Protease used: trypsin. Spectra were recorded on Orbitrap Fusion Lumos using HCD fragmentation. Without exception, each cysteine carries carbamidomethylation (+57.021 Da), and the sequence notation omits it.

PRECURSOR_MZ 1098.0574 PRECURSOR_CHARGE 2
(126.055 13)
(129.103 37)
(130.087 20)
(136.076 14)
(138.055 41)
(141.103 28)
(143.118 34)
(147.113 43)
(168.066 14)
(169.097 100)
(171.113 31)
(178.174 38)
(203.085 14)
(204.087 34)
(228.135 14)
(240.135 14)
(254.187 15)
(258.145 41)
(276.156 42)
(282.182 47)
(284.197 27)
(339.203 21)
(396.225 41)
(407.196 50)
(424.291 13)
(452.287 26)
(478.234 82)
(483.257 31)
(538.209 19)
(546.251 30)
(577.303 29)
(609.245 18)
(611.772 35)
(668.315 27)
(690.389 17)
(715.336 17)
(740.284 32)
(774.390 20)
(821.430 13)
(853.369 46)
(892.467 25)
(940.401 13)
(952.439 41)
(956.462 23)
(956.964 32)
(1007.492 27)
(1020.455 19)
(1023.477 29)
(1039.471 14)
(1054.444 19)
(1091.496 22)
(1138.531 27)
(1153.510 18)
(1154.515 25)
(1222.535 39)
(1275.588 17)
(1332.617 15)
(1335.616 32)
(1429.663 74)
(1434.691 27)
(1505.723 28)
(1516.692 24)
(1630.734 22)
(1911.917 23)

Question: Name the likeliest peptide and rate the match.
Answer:
* GLIPAINSPGHMDAMLVAMEK, near certain, 99%

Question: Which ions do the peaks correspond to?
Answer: 169.10 = internal PA; 478.23 = y4; 1429.66 = y13; 407.20 = y3; 282.18 = internal IPA; 147.11 = y1; 276.16 = y2; 258.15 = y2-H2O; 396.23 = internal PAIN; 129.10 = y1-H2O; 143.12 = a2; 956.96 = y18²⁺ isotope; 171.11 = b2; 483.26 = internal PAINS; 577.30 = y5; 141.10 = internal PA-CO; 1505.72 = b15; 284.20 = b3; 1138.53 = y10; 1007.49 = y9; 452.29 = b5; 892.47 = y8; 1516.69 = y14; 956.46 = y18²⁺; 1911.92 = y18; 1630.73 = y15; 130.09 = y1-NH3; 538.21 = internal PGHMD; 609.25 = internal PGHMDA; 715.34 = y13²⁺; 690.39 = y6; 1275.59 = y11; 1332.62 = y12; 228.14 = internal IN; 203.09 = internal AM; 424.29 = a5; 821.43 = y7

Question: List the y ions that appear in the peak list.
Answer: y1, y2, y3, y4, y5, y6, y7, y8, y9, y10, y11, y12, y13, y14, y15 and y18.